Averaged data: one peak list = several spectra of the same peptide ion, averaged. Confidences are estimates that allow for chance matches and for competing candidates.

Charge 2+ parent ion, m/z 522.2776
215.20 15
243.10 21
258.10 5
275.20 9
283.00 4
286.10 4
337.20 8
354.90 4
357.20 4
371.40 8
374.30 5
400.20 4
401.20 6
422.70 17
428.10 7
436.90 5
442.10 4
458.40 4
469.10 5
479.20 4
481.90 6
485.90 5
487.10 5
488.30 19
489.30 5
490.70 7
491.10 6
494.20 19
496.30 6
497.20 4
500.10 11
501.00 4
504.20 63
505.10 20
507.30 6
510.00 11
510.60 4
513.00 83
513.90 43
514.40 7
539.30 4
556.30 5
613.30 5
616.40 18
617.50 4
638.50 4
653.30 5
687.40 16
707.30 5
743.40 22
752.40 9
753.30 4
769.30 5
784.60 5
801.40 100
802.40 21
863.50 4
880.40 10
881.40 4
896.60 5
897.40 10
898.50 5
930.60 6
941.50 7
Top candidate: IENAQNVQK
Match confidence: almost certain, 99%
Other candidates: nothing close
Elemental formula: C43H74N14O16
Backbone bonds with an ion: 7 of 8
Protein match: Probable Rho-GTPase-activating protein 7 (rga7, O94466)
Location: 228-236
Protein's organism: Schizosaccharomyces pombe
Annotated peaks:
215.20  a2+
243.10  b2+
275.20  y2+
374.30  y3+
400.20  a4+
401.20  y7++
488.30  y4+
489.30  y4+ 13C
513.00  prec-H2O++
539.30  b5-NH3+
556.30  b5+
616.40  y5+
617.50  y5+ 13C
653.30  b6-NH3+
687.40  y6+
752.40  b7-NH3+
753.30  b7-NH3+ 13C
769.30  b7+
801.40  y7+
802.40  y7+ 13C
880.40  b8-NH3+
881.40  b8-NH3+ 13C
897.40  b8+
898.50  b8+ 13C

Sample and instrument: Source organism: Schizosaccharomyces pombe. For these spectra the fragmentation method was CID. Fragment masses are of low resolution, good to about 0.5 m/z.